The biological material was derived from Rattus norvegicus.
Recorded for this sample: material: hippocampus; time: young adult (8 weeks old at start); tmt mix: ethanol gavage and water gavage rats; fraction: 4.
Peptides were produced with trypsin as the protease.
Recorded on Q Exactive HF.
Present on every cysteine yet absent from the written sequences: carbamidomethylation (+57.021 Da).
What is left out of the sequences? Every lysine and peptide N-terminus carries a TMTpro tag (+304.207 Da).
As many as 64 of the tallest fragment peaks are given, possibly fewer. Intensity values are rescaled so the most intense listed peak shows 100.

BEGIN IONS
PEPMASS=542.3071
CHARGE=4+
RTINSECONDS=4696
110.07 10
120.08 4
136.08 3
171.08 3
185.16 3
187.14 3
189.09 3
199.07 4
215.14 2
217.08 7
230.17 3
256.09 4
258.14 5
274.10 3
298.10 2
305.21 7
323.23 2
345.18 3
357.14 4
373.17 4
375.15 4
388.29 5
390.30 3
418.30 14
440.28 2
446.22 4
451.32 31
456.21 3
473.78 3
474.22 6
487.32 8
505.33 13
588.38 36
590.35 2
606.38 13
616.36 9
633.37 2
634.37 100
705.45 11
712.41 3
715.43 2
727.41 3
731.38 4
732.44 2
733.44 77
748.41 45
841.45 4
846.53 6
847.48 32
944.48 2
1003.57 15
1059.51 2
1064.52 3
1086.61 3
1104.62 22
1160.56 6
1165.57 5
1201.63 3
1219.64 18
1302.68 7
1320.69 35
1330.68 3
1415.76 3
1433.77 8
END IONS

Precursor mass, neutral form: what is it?
The value is 2165.199 Da, the product of (m/z − 1.00728) and 4.

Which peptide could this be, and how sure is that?
LSEVITDTGVVCHK [near certain, 99%]

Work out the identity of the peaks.
immonium H = 110.07, internal IT-CO = 187.14, internal SE-CO = 189.09, internal SE-H2O = 199.07, internal IT = 215.14, internal SE = 217.08, internal DTG-H2O = 256.09, internal TGV = 258.14, internal DTG = 274.10, internal CH = 298.10, whole tag = 305.21, internal DTGV = 373.17, internal TDTG = 375.15, a1 = 390.30, b1 = 418.30, y1 = 451.32, y5^2 = 473.78, b2-H2O = 487.32, b2 = 505.33, y2 = 588.38, a3 = 606.38, b3-H2O = 616.36, b3 = 634.37, a4 = 705.45, b4-H2O = 715.43, y3-NH3 = 731.38, b4 = 733.44, y3 = 748.41, b5 = 846.53, y4 = 847.48, y6 = 1003.57, y7-H2O = 1086.61, y7 = 1104.62, y8-H2O = 1201.63, y8 = 1219.64, y9-H2O = 1302.68, y9 = 1320.69, y10-H2O = 1415.76, y10 = 1433.77

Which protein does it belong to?
Ras GTPase-activating protein 3 (Rasa3, Q9QYJ2), residues 133 to 146.

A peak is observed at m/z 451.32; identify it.
Identity of m/z 451.32: y1 - the last residue (K), charge 1+.